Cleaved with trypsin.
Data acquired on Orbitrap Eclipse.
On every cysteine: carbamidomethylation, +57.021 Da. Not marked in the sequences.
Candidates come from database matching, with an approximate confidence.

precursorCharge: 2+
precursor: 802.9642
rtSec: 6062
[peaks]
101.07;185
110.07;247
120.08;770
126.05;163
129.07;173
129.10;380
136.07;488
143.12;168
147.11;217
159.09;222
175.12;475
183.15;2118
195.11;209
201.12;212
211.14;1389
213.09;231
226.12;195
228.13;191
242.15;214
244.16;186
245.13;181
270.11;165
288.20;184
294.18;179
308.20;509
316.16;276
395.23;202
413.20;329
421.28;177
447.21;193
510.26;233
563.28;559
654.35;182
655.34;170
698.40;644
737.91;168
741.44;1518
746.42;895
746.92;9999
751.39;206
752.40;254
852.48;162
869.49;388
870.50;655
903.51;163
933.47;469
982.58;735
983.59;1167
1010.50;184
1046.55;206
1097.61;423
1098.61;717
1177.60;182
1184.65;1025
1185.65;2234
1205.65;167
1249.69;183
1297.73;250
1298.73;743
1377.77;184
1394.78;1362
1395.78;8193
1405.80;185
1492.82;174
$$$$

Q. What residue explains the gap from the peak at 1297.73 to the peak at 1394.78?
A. The match is proline (P): gap 97.05, residue mass 97.05.

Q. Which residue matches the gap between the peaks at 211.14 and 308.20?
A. It works out to 97.06, which fits proline (P) (residue mass 97.05).

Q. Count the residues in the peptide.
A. 14 residues in total.

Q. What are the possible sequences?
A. LPPISDLQPGWILR
Probability correct: 99%
Alternative assignments: -

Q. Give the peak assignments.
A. Imm-Q (101.07) | Imm-W (159.09) | y1 (175.12) | a2 (183.15) | b2 (211.14) | y2 (288.20) | b3 (308.20) | internal PISD (413.20) | b4 (421.28) | internal PPISD (510.26) | y13-NH3++ (737.91) | y6 (741.44) | y13++ (746.42) | y7-NH3 (852.48) | y7 (869.49) | y8 (982.58) | y9 (1097.61) | y10 (1184.65) | y11 (1297.73) | y12-NH3 (1377.77) | y12 (1394.78)

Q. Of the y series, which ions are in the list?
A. y1, y2, y6, y7, y8, y9, y10, y11, y12 and y13.

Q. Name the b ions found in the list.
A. b2, b3 and b4.